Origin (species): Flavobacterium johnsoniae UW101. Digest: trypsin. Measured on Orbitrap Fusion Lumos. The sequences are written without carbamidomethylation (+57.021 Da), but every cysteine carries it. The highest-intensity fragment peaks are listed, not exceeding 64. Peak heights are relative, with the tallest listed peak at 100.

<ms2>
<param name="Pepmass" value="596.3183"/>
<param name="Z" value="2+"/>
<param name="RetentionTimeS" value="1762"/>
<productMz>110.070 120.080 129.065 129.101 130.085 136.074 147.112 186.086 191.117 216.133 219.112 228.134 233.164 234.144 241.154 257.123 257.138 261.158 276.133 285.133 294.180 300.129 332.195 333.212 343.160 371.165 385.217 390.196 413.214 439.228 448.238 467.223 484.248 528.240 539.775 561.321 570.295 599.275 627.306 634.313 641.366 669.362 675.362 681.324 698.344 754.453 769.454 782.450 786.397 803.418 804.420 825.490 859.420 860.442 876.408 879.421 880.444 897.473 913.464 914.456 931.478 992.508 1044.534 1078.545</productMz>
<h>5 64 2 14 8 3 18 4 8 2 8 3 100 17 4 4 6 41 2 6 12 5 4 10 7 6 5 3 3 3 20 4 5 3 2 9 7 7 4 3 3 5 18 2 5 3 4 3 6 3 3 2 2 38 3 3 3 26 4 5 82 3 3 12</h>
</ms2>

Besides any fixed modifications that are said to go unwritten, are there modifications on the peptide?
No, none.

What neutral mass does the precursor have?
1190.622 Da, the result of (m/z minus 1.00728) times 2.

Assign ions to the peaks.
  120.080 immonium F
  129.065 int(AG)
  129.101 y1-18
  130.085 y1-17
  147.112 y1
  186.086 int(GQ)
  191.117 int(FA-28)
  216.133 y2-18
  219.112 int(FA)
  228.134 int(NI)
  233.164 a2
  234.144 y2
  257.123 int(AGQ)
  261.158 b2
  276.133 int(FAG)
  300.129 int(GQN)
  332.195 b3
  333.212 y3
  343.160 int(NID)
  371.165 int(AGQN)
  413.214 int(GQNI)
  448.238 y4
  539.775 y10(2+)
  561.321 y5
  675.362 y6
  786.397 y7-17
  803.418 y7
  859.420 b8
  860.442 y8
  913.464 y9-18
  914.456 y9-17
  931.478 y9
  1078.545 y10

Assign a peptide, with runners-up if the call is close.
LFAGQNIDVSK
ID confidence: 0.99
Other contenders: -
Probable second peptide in the scan: RLDGQVLDFK (2+, m/z 595.83): y2 294.180, b3 385.217, b5 570.295, b6 669.362, b7 782.450, b8 897.473, b9 1044.534